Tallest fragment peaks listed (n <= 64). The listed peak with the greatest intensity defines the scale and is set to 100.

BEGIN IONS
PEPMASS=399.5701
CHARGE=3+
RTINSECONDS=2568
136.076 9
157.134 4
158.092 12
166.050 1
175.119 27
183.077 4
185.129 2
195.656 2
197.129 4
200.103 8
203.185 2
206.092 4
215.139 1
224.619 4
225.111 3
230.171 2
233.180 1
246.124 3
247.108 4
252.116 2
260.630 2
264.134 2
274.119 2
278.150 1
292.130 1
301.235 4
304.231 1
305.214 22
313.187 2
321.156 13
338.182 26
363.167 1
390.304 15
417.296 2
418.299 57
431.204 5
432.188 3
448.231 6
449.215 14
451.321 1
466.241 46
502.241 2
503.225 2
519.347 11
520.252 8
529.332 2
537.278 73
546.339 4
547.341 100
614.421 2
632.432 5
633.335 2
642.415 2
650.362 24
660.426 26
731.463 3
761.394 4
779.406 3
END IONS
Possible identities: {"(+304.21)-LELAQYR": 0.99}
Modifications: a TMTpro tag on the N-terminus
Molecular formula: C48[13C]7H90N12[15N]2O15
Calculated monoisotopic mass: 1195.6886 Da
Share of listed intensity explained: 89%
Bonds covered: 6 of 6
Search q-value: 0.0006
Order not shown by the fragments: none
Identified fragments: {"b2+": 547.341, "y4+": 537.278, "b1+": 418.299, "y3+": 466.241, "y1+": 175.119, "y2+": 338.182, "b3+": 660.426, "y5+": 650.362, "cleaved tag": 305.214, "a1+": 390.304, "y3-NH3+": 449.215, "y2-NH3+": 321.156, "y1-NH3+": 158.092, "a2+": 519.347, "imm(Y)": 136.076, "int. AQ": 200.103, "y4-NH3+": 520.252, "y3-H2O+": 448.231, "a3+": 632.432, "y6-H2O+": 761.394, "int. LA-CO": 157.134, "b4+": 731.463, "y6+": 779.406, "y3-NH3++": 225.111, "b3-H2O+": 642.415, "int. LA": 185.129, "y5-NH3+": 633.335, "int. QY-CO": 264.134, "b2-H2O+": 529.332, "y4-NH3++": 260.630, "int. LAQ": 313.187, "int. AQY": 363.167, "int. QY": 292.130}

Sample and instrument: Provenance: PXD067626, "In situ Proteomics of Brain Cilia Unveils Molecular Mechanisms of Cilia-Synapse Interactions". This sample is of Mus musculus origin. Recorded for this sample: extract: streptavidin-enriched biotinylated proteins; fraction: fraction 6. Digestion: trypsin. MS/MS fragmentation: HCD.